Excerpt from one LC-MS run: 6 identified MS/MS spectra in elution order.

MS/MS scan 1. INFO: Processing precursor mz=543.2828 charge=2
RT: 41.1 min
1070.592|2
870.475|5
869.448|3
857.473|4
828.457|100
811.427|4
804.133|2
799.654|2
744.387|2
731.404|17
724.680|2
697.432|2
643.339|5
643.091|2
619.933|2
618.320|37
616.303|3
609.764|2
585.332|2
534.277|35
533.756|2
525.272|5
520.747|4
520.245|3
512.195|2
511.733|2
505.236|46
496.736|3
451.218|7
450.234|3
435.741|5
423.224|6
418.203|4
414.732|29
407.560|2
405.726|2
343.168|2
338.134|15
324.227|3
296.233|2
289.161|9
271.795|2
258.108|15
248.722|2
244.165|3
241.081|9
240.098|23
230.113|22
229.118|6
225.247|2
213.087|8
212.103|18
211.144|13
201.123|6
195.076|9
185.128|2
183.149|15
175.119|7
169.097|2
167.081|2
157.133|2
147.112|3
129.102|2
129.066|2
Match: QEPLISENR (prob. 0.99)
Mods: none | Chemical formula: C45H76N14O17 | Share of listed intensity explained: 75% | Cleavages seen: 7 of 8 | Residues whose order the peaks leave open: Q1-E2
Fragment matches:
1070.592|2 ?
870.475|5 ?
869.448|3 ?
857.473|4 ?
828.457|100 y7
811.427|4 y7-NH3
804.133|2 ?
799.654|2 ?
744.387|2 ?
731.404|17 y6
724.680|2 ?
697.432|2 ?
643.339|5 ?
643.091|2 ?
619.933|2 ?
618.320|37 y5
616.303|3 ?
609.764|2 ?
585.332|2 ?
534.277|35 precursor-H2O++
533.756|2 ?
525.272|5 ?
520.747|4 ?
520.245|3 ?
512.195|2 ?
511.733|2 ?
505.236|46 y4
496.736|3 ?
451.218|7 b4-NH3
450.234|3 b4-H2O
435.741|5 ?
423.224|6 ?
418.203|4 y3
414.732|29 y7++
407.560|2 ?
405.726|2 y7-H2O++
343.168|2 ?
338.134|15 b3-NH3
324.227|3 int(PLI)
296.233|2 ?
289.161|9 y2
271.795|2 ?
258.108|15 b2
248.722|2 ?
244.165|3 ?
241.081|9 b2-NH3
240.098|23 b2-H2O
230.113|22 a2
229.118|6 ?
225.247|2 ?
213.087|8 ?
212.103|18 ?
211.144|13 int(PL)
201.123|6 int(IS)
195.076|9 ?
185.128|2 ?
183.149|15 int(PL-CO)
175.119|7 y1
169.097|2 ?
167.081|2 ?
157.133|2 ?
147.112|3 ?
129.102|2 ?
129.066|2 ?

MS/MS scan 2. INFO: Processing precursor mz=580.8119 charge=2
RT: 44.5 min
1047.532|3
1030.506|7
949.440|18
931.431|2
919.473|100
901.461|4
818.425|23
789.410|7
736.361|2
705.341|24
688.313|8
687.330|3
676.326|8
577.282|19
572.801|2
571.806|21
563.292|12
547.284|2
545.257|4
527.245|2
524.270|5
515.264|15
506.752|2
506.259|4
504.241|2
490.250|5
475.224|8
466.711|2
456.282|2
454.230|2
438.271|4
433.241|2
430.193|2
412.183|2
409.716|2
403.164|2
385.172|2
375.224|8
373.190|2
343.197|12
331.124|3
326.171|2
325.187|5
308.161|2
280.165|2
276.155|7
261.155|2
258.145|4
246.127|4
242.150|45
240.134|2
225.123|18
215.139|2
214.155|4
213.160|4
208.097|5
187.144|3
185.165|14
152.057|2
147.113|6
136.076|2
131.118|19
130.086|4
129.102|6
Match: LQTLQSDVEK (prob. 0.99)
Mods: none | Chemical formula: C49H85N13O19 | Share of listed intensity explained: 73% | Cleavages seen: 9 of 9 | Protein: Uncharacterized protein (CHLRE_03g145507v5, A8J311) | Residues: 67-76 | Residues whose order the peaks leave open: none
Fragment matches:
1047.532|3 y9
1030.506|7 y9-NH3
949.440|18 ?
931.431|2 ?
919.473|100 y8
901.461|4 y8-H2O
818.425|23 y7
789.410|7 ?
736.361|2 ?
705.341|24 y6
688.313|8 y6-NH3
687.330|3 y6-H2O
676.326|8 ?
577.282|19 y5
572.801|2 ?
571.806|21 precursor-H2O++
563.292|12 ?
547.284|2 ?
545.257|4 ?
527.245|2 ?
524.270|5 y9++
515.264|15 y9-H2O++
506.752|2 ?
506.259|4 ?
504.241|2 ?
490.250|5 y4
475.224|8 ?
466.711|2 ?
456.282|2 b4
454.230|2 ?
438.271|4 b4-H2O
433.241|2 ?
430.193|2 int(QSDV)
412.183|2 ?
409.716|2 y7++
403.164|2 ?
385.172|2 ?
375.224|8 y3
373.190|2 ?
343.197|12 b3
331.124|3 int(QSD)
326.171|2 b3-NH3
325.187|5 b3-H2O
308.161|2 ?
280.165|2 ?
276.155|7 y2
261.155|2 ?
258.145|4 y2-H2O
246.127|4 ?
242.150|45 b2
240.134|2 ?
225.123|18 b2-NH3
215.139|2 int(TL)
214.155|4 a2
213.160|4 ?
208.097|5 ?
187.144|3 int(TL-CO)
185.165|14 ?
152.057|2 ?
147.113|6 y1
136.076|2 ?
131.118|19 ?
130.086|4 y1-NH3
129.102|6 y1-H2O

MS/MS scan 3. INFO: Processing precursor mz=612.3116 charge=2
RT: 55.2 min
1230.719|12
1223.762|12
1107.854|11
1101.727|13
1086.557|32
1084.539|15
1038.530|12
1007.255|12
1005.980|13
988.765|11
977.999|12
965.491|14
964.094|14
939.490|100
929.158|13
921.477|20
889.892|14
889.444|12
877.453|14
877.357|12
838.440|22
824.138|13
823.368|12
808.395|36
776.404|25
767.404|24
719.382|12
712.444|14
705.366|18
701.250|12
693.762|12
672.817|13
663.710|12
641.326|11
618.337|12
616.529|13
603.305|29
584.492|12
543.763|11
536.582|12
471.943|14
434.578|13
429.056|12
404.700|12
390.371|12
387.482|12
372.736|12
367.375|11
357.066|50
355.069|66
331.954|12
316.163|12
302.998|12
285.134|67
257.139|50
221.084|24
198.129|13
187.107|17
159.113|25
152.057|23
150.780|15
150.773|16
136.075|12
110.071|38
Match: HFTASIAGYTR (prob. 0.90)
Mods: none | Chemical formula: C55H82N16O16 | Share of listed intensity explained: 32% | Cleavages seen: 4 of 10 | Protein: Serine/threonine-protein phosphatase 5 (CHLRE_07g326800v5, A8IHM8) | Residues: 46-56 | Residues whose order the peaks leave open: S5-R11
Fragment matches:
1230.719|12 ?
1223.762|12 ?
1107.854|11 ?
1101.727|13 ?
1086.557|32 y10
1084.539|15 ?
1038.530|12 ?
1007.255|12 ?
1005.980|13 ?
988.765|11 ?
977.999|12 ?
965.491|14 ?
964.094|14 ?
939.490|100 y9
929.158|13 ?
921.477|20 y9-H2O
889.892|14 ?
889.444|12 ?
877.453|14 ?
877.357|12 ?
838.440|22 y8
824.138|13 ?
823.368|12 ?
808.395|36 ?
776.404|25 ?
767.404|24 y7
719.382|12 ?
712.444|14 ?
705.366|18 ?
701.250|12 ?
693.762|12 ?
672.817|13 ?
663.710|12 ?
641.326|11 ?
618.337|12 ?
616.529|13 ?
603.305|29 precursor-H2O++
584.492|12 ?
543.763|11 ?
536.582|12 ?
471.943|14 ?
434.578|13 ?
429.056|12 ?
404.700|12 ?
390.371|12 ?
387.482|12 ?
372.736|12 ?
367.375|11 ?
357.066|50 ?
355.069|66 ?
331.954|12 ?
316.163|12 ?
302.998|12 ?
285.134|67 b2
257.139|50 a2
221.084|24 ?
198.129|13 ?
187.107|17 ?
159.113|25 ?
152.057|23 ?
150.780|15 ?
150.773|16 ?
136.075|12 imm(Y)
110.071|38 imm(H)

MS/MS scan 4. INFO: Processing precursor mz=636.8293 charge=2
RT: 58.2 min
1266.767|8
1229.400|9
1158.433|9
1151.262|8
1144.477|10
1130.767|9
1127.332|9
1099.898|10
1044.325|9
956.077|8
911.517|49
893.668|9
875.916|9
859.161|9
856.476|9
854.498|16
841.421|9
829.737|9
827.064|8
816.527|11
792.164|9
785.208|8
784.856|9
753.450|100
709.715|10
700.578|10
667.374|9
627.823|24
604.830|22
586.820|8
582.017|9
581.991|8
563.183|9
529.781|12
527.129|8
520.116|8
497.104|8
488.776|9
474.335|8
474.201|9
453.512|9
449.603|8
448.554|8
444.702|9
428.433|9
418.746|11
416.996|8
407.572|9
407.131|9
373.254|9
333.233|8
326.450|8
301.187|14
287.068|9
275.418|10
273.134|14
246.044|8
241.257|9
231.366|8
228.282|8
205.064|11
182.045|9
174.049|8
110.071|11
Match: VDM[Oxidation]GTPILEGPK (prob. 0.90)
Mods: oxidation on M3 | Chemical formula: C55H93N13O19S | Share of listed intensity explained: 33% | Cleavages seen: 5 of 11 | Protein: diaminopimelate epimerase (CHLRE_05g237400v5, A0A2K3DT07) | Residues: 151-162 | Residues whose order the peaks leave open: V1-D2, P6-E9, G10-K12
Fragment matches:
1266.767|8 ?
1229.400|9 ?
1158.433|9 ?
1151.262|8 ?
1144.477|10 ?
1130.767|9 ?
1127.332|9 ?
1099.898|10 ?
1044.325|9 ?
956.077|8 ?
911.517|49 y9
893.668|9 ?
875.916|9 ?
859.161|9 ?
856.476|9 ?
854.498|16 y8
841.421|9 ?
829.737|9 ?
827.064|8 ?
816.527|11 ?
792.164|9 ?
785.208|8 ?
784.856|9 ?
753.450|100 y7
709.715|10 ?
700.578|10 ?
667.374|9 ?
627.823|24 precursor-H2O++
604.830|22 precursor-CH4SO++
586.820|8 ?
582.017|9 ?
581.991|8 ?
563.183|9 ?
529.781|12 y10++
527.129|8 ?
520.116|8 ?
497.104|8 ?
488.776|9 ?
474.335|8 ?
474.201|9 ?
453.512|9 ?
449.603|8 ?
448.554|8 ?
444.702|9 ?
428.433|9 ?
418.746|11 y8-H2O++
416.996|8 ?
407.572|9 ?
407.131|9 ?
373.254|9 ?
333.233|8 ?
326.450|8 ?
301.187|14 y3
287.068|9 ?
275.418|10 ?
273.134|14 ?
246.044|8 ?
241.257|9 ?
231.366|8 ?
228.282|8 ?
205.064|11 ?
182.045|9 ?
174.049|8 ?
110.071|11 ?

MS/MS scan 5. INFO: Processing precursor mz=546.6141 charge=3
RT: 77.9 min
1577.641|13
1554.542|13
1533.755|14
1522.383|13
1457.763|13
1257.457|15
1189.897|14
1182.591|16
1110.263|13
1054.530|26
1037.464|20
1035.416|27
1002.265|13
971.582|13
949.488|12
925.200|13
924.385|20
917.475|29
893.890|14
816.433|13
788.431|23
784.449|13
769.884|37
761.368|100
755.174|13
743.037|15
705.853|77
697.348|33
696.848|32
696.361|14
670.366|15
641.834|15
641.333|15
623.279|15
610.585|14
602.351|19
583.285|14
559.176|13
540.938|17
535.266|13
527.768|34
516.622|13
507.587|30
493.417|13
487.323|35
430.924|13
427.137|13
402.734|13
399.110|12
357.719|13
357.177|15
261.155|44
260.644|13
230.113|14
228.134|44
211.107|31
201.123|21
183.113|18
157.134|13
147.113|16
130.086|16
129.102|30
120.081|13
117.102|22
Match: VQEVQHEWDLLNK (prob. 0.99)
Mods: none | Chemical formula: C73H112N20O23 | Share of listed intensity explained: 54% | Cleavages seen: 11 of 12 | Protein: Histidine kinase/HSP90-like ATPase domain-containing protein (CHLRE_09g386750v5, A8J1U1) | Residues: 253-265 | Residues whose order the peaks leave open: none
Fragment matches:
1577.641|13 ?
1554.542|13 ?
1533.755|14 ?
1522.383|13 ?
1457.763|13 ?
1257.457|15 ?
1189.897|14 ?
1182.591|16 y9
1110.263|13 ?
1054.530|26 y8
1037.464|20 ?
1035.416|27 ?
1002.265|13 ?
971.582|13 ?
949.488|12 ?
925.200|13 ?
924.385|20 ?
917.475|29 y7
893.890|14 ?
816.433|13 ?
788.431|23 y6
784.449|13 ?
769.884|37 y12++
761.368|100 y12-NH3++
755.174|13 ?
743.037|15 ?
705.853|77 y11++
697.348|33 y11-H2O++ iso1
696.848|32 y11-H2O++
696.361|14 ?
670.366|15 ?
641.834|15 y10++ iso1
641.333|15 y10++
623.279|15 ?
610.585|14 ?
602.351|19 y5
583.285|14 y9-NH3++
559.176|13 ?
540.938|17 precursor-NH3+++
535.266|13 ?
527.768|34 y8++
516.622|13 ?
507.587|30 ?
493.417|13 ?
487.323|35 y4
430.924|13 ?
427.137|13 ?
402.734|13 ?
399.110|12 ?
357.719|13 ?
357.177|15 b3
261.155|44 y2
260.644|13 ?
230.113|14 ?
228.134|44 b2
211.107|31 b2-NH3
201.123|21 ?
183.113|18 ?
157.134|13 ?
147.113|16 y1
130.086|16 y1-NH3
129.102|30 y1-H2O
120.081|13 ?
117.102|22 ?

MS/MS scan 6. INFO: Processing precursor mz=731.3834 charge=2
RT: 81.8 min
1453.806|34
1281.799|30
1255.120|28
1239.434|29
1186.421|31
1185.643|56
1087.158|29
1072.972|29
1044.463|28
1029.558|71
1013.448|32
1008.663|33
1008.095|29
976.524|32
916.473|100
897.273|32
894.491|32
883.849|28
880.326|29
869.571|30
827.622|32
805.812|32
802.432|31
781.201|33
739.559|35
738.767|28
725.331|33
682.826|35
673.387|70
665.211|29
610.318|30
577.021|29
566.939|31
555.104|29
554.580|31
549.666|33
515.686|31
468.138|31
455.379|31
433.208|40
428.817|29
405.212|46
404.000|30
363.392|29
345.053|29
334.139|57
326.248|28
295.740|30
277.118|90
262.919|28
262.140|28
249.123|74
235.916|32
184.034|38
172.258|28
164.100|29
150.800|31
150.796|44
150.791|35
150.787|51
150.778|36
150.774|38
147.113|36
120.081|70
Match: FEGVLNEGQIIDK (prob. 0.99)
Mods: none | Chemical formula: C65H104N16O22 | Share of listed intensity explained: 32% | Cleavages seen: 8 of 12 | Protein: Thioredoxin y (TRXy, Q84XS2) | Residues: 126-138 | Residues whose order the peaks leave open: F1-E2, G8-I11
Fragment matches:
1453.806|34 ?
1281.799|30 ?
1255.120|28 ?
1239.434|29 ?
1186.421|31 ?
1185.643|56 y11
1087.158|29 ?
1072.972|29 ?
1044.463|28 ?
1029.558|71 y9
1013.448|32 ?
1008.663|33 ?
1008.095|29 ?
976.524|32 ?
916.473|100 y8
897.273|32 ?
894.491|32 ?
883.849|28 ?
880.326|29 ?
869.571|30 ?
827.622|32 ?
805.812|32 ?
802.432|31 y7
781.201|33 ?
739.559|35 ?
738.767|28 ?
725.331|33 ?
682.826|35 ?
673.387|70 y6
665.211|29 ?
610.318|30 ?
577.021|29 ?
566.939|31 ?
555.104|29 ?
554.580|31 ?
549.666|33 ?
515.686|31 ?
468.138|31 ?
455.379|31 ?
433.208|40 b4
428.817|29 ?
405.212|46 a4
404.000|30 ?
363.392|29 ?
345.053|29 ?
334.139|57 b3
326.248|28 ?
295.740|30 ?
277.118|90 b2
262.919|28 ?
262.140|28 y2
249.123|74 a2
235.916|32 ?
184.034|38 ?
172.258|28 ?
164.100|29 ?
150.800|31 ?
150.796|44 ?
150.791|35 ?
150.787|51 ?
150.778|36 ?
150.774|38 ?
147.113|36 y1
120.081|70 imm(F)

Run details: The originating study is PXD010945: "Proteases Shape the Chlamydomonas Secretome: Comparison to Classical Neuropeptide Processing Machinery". Species: Chlamydomonas reinhardtii. Recorded for this sample: material: soluble secretome of mating gametes; extract: SDS-PAGE gel slice, tryptic digest. The proteins underwent trypsin digestion. The data come from Orbitrap Fusion.